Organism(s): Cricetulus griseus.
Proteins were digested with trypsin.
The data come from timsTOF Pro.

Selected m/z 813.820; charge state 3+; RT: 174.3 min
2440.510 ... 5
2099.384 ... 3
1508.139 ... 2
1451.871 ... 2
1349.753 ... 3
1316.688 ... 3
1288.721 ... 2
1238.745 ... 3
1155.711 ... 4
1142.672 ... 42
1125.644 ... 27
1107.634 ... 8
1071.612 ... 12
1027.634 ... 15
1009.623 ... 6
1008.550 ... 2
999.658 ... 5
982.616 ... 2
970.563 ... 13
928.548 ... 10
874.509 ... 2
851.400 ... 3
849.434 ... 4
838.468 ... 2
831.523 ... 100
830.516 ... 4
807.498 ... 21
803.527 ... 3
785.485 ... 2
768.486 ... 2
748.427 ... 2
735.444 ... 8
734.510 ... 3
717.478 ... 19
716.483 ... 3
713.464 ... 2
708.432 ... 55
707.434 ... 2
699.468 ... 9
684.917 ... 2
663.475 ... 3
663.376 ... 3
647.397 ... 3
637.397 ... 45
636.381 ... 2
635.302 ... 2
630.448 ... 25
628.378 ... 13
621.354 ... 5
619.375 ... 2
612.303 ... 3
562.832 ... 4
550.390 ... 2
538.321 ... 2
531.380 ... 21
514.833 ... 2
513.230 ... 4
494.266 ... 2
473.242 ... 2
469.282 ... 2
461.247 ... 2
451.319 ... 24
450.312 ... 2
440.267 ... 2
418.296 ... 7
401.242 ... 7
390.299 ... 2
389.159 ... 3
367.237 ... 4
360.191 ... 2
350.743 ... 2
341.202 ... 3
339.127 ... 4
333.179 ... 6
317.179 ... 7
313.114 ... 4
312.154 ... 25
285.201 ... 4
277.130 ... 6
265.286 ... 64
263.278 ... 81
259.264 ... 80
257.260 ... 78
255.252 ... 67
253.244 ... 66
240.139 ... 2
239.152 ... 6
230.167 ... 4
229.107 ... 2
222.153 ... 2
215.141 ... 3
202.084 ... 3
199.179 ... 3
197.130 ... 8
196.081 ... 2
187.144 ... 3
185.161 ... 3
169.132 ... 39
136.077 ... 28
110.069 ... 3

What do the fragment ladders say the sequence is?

With m/z 813.820 and charge 3+, the precursor has a neutral mass of 2438.438 Da.

y ions in order from the C-terminus, measured from water plus a proton (19.018):
y1 451.319: +432.301 = K(+304.21)
y2 637.397: +186.078 = W
y3 708.432: +71.035 = A
y4 807.498: +99.066 = V
y5 970.563: +163.065 = Y
y6 1071.612: +101.049 = T
Between the last y ion and the whole peptide (MH+): 1367.83 = a gap, not read here

b series read N-terminus first; origin at a proton (1.007):
b1 418.296: +417.289 = L/I with the terminal +304.21
b2 531.380: +113.084 = L/I
b3 630.448: +99.068 = V
b4 717.478: +87.030 = S
b5 831.523: +114.045 = N
b7 1027.634: +196.111 = a gap that could be P + V
b8 1142.672: +115.038 = D

From b 1142.672, y 1071.612 and the neutral mass: 226.17 = possibly L/I + L/I

Putting the steps together: (+304.21)-LLVSN{196.111}D{226.17}TYVAWK(+304.21). This is not a full sequence. L stands for leucine or isoleucine, which have the same mass.

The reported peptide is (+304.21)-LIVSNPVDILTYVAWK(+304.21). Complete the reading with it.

196.111 = PV (calculated 196.121)
226.17 = IL (calculated 226.168)
The whole peptide comes to 2438.443 Da, against 2438.438 measured.

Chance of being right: 99%
Peak assignments: 831.523: b(5) | 708.432: y(3) | 637.397: y(2) | 1142.672: b(8) | 136.077: imm Y | 1125.644: b(8)-NH3 | 630.448: b(3) | 312.154: int(PVD) | 451.319: y(1) | 531.380: b(2) | 807.498: y(4) | 717.478: b(4) | 1027.634: b(7) | 970.563: y(5) | 1071.612: y(6) | 699.468: b(4)-H2O | 418.296: b(1) | 1009.623: b(7)-H2O | 803.527: a(5) | 390.299: a(1) | 1451.871: b(11)-H2O | 538.321: int(PVDIL)